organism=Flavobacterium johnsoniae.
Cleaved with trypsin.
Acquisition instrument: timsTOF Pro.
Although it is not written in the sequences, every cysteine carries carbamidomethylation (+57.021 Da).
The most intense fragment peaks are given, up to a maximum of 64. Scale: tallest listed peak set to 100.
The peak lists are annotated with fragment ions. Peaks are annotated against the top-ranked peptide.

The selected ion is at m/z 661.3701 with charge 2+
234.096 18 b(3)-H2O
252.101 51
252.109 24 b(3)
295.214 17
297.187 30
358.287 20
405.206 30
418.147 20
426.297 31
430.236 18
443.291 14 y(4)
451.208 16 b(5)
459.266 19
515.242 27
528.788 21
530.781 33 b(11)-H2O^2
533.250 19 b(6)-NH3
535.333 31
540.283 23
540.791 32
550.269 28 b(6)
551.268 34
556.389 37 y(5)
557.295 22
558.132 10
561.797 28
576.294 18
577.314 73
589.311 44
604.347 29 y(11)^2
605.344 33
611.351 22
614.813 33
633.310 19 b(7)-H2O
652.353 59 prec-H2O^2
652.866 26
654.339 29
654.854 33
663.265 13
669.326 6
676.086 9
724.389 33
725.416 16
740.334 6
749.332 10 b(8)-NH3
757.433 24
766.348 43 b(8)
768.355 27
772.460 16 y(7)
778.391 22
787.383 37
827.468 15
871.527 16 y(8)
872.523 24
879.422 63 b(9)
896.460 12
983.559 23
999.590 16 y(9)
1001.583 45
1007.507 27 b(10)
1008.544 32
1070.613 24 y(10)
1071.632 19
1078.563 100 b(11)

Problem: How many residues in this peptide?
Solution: It has 13 residues.

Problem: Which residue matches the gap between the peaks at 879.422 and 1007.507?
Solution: Observed 128.085, residue mass 128.095, matched to lysine (K).

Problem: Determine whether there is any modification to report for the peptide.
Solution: No modifications to list.

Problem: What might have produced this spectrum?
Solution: GGHAQVTDLKAPK (very high)

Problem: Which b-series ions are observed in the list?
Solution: b3, b5, b6, b8, b9, b10 and b11.